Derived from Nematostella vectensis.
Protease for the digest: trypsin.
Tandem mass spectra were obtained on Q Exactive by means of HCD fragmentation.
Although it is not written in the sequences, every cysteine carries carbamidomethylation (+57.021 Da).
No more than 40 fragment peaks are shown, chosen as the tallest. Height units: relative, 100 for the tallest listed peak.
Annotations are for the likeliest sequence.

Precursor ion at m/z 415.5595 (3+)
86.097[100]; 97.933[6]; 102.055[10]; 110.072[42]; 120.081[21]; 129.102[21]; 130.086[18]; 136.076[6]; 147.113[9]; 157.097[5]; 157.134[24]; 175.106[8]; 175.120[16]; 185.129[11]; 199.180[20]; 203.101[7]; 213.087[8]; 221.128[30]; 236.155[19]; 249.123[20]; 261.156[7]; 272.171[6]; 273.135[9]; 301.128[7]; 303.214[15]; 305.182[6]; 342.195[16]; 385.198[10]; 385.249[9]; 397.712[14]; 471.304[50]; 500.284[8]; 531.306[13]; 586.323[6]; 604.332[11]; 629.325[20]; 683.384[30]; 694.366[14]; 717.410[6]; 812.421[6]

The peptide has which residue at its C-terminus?
R = arginine.

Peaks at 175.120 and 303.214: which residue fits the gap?
Gap: 128.094 | Match: lysine (K) | Residue mass: 128.095

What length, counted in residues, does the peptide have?
11 residues.

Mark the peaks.
y1 = 175.120 | y2 = 303.214 | y4 = 471.304 | y4²⁺ = 236.155 | y6 = 683.384 | y6²⁺ = 342.195 | y7 = 812.421 | b2 = 185.129 | y7-H2O²⁺ = 397.712 | a2 = 157.134 | internal-PD = 213.087 | internal-TF-CO = 221.128 | internal-TF = 249.123 | Imm-L/I = 86.097 | Imm-E = 102.055 | Imm-F = 120.081

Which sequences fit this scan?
{"LATFEPDPAKR": 0.99}